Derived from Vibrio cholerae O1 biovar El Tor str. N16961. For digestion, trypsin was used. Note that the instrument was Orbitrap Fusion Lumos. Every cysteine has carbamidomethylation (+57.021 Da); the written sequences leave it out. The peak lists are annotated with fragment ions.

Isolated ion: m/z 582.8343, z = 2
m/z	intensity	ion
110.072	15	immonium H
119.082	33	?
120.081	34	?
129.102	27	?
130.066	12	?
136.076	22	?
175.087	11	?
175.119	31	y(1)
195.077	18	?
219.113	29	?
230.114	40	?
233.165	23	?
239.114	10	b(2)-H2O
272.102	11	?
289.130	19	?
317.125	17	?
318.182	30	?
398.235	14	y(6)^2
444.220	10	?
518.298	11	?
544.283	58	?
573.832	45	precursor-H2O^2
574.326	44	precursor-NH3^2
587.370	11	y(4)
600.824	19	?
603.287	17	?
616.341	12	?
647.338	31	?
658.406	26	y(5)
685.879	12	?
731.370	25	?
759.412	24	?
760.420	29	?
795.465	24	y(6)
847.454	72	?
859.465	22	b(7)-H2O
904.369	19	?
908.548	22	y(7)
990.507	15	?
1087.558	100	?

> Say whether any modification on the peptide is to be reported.
None.

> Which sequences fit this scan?
  QQLHALWLR 0.99

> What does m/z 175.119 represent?
You are looking at y(1) at m/z 175.119, which corresponds to the last residue (R), charge 1+.

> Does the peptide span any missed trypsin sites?
The peptide contains none.